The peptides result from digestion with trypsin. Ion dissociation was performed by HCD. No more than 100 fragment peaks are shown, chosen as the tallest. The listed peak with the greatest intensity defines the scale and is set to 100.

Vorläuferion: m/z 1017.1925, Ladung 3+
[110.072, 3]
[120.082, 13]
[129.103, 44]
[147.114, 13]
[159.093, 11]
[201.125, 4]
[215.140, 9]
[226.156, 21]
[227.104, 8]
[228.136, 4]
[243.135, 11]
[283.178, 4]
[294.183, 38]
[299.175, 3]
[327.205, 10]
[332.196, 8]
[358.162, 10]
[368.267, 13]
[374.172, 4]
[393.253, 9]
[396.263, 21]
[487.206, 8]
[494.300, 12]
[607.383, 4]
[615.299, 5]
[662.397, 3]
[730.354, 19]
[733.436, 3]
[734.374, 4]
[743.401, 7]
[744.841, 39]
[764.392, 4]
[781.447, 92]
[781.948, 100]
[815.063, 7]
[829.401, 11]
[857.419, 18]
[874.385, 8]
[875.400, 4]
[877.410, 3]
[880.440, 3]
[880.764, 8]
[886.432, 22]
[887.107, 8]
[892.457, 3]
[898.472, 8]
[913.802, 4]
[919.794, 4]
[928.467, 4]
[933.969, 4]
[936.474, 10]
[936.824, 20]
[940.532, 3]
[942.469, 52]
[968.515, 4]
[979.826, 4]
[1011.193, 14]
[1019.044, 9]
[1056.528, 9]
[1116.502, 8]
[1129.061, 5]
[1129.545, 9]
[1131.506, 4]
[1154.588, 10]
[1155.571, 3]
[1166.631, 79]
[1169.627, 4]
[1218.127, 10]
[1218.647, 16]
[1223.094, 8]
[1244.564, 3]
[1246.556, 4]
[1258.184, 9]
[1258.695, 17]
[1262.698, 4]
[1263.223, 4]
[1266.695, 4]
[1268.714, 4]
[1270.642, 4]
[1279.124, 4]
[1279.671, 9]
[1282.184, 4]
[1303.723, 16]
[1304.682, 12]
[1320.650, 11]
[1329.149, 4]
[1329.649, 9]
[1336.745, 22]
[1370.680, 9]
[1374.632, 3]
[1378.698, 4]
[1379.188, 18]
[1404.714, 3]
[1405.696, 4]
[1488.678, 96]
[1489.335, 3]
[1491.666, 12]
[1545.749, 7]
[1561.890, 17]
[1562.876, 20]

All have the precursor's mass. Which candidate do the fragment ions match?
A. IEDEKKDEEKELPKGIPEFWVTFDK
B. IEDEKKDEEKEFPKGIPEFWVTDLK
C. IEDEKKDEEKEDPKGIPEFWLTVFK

IEDEKKDEEKEDPKGIPEFWLTVFK, option C. Compare the matched b and y ions: 11 for A, 10 for B and 25 for C.

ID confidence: confident, 99%
Ion assignments:
* 147.114 = y1
* 294.183 = y2
* 393.253 = y3
* 494.300 = y4
* 607.383 = y5
* 940.532 = y7
* 1166.631 = y9
* 1336.745 = y11
* 1561.890 = y13
* 781.447 = y13(2+)
* 1218.127 = y20(2+)
* 1282.184 = y21(2+)
* 243.135 = b2
* 358.162 = b3
* 487.206 = b4
* 615.299 = b5
* 743.401 = b6
* 1116.502 = b9
* 1488.678 = b12
* 744.841 = b12(2+)
* 857.419 = b14(2+)
* 942.469 = b16(2+)
* 1129.061 = b19(2+)
* 1329.149 = b22(2+)
* 1378.698 = b23(2+)
* 129.103 = y1-H2O
* 1262.698 = y10-NH3
* 877.410 = b15-NH3(2+)
* 933.969 = b16-NH3(2+)
* 1320.650 = b22-NH3(2+)
* 215.140 = a2
* 1011.193 = prec-H2O(3+)
* 201.125 = internal-TV
* 226.156 = internal-PK
* 227.104 = internal-PE
* 283.178 = internal-PKG
* 374.172 = internal-PEF
* 396.263 = internal-PKGI
* 120.082 = immonium F
* 159.093 = immonium W
* 781.948 = y13(2+) 13C
* 1329.649 = b22(2+) 13C